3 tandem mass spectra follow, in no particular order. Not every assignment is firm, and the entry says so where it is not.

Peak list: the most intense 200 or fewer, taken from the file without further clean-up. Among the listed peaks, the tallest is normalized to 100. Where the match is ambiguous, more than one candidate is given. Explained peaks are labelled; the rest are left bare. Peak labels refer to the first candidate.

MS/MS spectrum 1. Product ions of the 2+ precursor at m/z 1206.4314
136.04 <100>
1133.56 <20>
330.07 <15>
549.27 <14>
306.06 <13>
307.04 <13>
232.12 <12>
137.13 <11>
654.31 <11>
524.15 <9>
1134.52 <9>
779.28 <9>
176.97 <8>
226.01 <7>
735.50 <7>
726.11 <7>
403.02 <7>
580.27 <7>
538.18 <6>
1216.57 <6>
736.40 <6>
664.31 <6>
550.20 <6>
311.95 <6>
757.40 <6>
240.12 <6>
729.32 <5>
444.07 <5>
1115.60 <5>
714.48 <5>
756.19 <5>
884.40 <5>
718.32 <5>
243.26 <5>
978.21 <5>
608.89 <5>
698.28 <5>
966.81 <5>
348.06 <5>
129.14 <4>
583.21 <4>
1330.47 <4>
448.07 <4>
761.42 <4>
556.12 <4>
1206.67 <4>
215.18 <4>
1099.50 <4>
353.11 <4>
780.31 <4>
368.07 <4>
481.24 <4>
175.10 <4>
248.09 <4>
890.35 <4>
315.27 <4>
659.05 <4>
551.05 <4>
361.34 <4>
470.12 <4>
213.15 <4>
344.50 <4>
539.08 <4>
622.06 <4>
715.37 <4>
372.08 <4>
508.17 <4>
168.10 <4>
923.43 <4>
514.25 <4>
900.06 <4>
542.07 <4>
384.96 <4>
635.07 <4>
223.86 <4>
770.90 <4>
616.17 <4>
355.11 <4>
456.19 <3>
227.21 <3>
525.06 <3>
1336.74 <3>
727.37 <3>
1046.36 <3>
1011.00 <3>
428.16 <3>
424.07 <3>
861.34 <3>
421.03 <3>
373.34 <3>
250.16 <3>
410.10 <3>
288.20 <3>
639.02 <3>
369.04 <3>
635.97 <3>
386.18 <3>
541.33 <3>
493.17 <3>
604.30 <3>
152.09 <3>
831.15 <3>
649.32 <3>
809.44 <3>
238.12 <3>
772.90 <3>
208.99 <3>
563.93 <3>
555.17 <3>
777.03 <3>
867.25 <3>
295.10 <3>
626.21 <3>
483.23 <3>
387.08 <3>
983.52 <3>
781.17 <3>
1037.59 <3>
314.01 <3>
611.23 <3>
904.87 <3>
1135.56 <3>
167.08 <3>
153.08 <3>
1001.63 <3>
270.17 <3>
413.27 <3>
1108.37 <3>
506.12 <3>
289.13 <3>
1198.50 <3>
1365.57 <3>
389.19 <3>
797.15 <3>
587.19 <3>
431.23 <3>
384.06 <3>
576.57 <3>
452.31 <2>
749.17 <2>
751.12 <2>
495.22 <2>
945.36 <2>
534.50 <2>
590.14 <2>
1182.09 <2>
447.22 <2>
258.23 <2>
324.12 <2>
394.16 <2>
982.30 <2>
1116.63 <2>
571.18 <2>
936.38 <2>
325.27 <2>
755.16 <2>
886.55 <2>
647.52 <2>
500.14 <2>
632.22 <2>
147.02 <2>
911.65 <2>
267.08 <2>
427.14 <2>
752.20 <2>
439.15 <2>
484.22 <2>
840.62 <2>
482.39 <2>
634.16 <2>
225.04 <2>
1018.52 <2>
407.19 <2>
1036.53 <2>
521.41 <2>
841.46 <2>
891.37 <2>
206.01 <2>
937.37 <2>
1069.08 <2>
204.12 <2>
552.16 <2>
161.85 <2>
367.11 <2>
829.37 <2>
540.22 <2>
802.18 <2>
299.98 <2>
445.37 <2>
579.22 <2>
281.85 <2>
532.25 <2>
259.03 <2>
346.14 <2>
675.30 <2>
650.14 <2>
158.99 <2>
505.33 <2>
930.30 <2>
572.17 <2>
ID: unassigned

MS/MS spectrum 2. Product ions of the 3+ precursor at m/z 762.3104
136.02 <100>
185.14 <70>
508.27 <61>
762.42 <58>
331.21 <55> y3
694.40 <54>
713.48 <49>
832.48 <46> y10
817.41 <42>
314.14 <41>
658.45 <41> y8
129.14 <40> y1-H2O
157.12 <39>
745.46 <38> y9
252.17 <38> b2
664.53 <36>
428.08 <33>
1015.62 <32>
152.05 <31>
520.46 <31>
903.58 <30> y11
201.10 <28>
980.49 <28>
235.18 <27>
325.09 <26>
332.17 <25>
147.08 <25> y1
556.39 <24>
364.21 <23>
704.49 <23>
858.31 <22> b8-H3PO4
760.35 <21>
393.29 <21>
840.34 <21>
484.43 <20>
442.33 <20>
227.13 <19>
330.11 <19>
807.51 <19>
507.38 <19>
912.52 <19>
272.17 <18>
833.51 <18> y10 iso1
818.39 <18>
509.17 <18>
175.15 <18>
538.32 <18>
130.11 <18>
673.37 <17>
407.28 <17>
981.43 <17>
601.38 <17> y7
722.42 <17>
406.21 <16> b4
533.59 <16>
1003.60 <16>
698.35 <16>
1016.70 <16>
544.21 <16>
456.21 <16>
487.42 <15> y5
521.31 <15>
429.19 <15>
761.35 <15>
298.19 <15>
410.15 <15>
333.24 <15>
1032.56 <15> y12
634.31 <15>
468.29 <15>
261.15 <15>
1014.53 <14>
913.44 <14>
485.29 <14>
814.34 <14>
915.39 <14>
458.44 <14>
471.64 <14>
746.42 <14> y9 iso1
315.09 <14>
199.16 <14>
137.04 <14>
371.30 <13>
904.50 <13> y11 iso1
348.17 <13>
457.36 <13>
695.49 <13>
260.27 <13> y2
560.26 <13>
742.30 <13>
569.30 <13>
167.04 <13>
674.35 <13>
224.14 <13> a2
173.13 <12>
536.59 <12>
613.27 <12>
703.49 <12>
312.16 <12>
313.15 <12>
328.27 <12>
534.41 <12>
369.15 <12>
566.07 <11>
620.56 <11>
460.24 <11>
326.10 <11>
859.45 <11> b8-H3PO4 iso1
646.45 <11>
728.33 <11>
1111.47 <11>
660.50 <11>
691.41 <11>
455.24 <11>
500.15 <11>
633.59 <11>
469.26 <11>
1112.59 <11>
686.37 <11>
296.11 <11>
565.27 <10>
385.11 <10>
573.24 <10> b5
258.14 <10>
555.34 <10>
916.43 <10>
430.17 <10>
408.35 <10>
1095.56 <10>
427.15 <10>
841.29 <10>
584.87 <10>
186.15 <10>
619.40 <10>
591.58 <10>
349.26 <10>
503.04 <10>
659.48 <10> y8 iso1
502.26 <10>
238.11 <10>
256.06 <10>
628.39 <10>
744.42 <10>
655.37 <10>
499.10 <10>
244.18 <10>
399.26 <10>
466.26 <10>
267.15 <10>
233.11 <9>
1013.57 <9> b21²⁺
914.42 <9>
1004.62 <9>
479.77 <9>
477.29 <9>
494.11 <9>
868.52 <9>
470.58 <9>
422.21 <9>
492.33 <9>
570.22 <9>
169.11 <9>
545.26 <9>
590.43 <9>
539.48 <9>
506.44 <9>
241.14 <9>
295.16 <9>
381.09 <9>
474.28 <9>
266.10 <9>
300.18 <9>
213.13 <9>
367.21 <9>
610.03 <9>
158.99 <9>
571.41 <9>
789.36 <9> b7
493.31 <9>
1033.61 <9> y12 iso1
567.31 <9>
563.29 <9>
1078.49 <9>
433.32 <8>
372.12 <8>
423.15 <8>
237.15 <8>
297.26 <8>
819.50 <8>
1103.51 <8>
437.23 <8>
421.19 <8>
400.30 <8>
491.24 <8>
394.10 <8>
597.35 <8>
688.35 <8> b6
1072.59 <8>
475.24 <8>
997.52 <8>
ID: NHPGS[Phospho]DTS[Phospho]PEAEASSGGGGVALK
Match confidence: about even
Other candidates: NHPGSDT[Phospho]S[Phospho]PEAEASSGGGGVALK (less likely); NHPGS[Phospho]DT[Phospho]SPEAEASSGGGGVALK (less likely)
Positional isomers that this scan does not fully resolve.

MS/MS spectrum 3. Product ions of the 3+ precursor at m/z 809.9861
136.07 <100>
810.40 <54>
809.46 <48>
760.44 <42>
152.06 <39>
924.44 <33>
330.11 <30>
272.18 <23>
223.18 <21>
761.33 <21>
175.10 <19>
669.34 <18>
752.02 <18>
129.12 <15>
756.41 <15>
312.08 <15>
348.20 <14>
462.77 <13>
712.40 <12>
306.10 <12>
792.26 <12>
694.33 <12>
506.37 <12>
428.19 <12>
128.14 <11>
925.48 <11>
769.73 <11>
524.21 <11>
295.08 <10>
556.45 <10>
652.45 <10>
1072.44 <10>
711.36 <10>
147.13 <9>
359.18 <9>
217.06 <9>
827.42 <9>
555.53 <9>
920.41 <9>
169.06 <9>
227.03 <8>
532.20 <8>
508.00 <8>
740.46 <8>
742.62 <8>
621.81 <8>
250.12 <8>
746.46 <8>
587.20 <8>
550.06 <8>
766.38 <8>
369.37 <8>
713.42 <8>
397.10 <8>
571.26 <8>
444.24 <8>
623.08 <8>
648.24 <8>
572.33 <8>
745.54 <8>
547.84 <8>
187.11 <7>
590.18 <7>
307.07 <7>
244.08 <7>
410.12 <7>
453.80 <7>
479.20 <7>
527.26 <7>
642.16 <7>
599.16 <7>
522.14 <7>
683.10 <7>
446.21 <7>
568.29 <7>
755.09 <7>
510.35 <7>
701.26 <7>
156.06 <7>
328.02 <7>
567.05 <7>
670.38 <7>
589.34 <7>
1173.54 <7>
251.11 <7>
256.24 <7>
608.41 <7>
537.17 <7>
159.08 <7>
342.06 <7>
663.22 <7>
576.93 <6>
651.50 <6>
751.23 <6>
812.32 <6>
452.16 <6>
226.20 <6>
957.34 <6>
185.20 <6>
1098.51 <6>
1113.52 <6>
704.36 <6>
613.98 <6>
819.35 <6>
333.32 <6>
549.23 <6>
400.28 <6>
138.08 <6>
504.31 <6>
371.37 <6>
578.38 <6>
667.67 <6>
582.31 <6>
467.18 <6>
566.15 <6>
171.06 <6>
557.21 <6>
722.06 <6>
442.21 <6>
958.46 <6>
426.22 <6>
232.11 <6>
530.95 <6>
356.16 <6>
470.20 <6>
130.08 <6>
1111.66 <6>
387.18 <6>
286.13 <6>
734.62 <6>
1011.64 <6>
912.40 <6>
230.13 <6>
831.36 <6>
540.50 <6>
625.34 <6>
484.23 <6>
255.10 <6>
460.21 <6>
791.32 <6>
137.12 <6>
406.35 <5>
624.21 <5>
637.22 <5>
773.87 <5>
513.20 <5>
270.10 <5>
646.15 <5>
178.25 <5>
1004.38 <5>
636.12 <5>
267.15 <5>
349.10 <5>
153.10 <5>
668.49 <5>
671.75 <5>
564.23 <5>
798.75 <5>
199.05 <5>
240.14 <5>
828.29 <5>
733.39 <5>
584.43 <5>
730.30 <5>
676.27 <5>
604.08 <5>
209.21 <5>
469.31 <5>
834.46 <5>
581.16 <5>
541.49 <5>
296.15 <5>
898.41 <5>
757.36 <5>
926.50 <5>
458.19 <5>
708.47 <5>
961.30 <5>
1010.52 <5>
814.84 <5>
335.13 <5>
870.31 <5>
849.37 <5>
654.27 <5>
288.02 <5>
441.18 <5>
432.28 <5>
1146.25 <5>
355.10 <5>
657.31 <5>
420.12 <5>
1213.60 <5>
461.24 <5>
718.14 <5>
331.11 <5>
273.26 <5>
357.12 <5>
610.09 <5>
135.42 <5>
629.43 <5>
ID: unassigned

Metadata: The sample comes from Mus musculus. Source instrument: Orbitrap Fusion Lumos. Fragment tolerance: 0.5 m/z.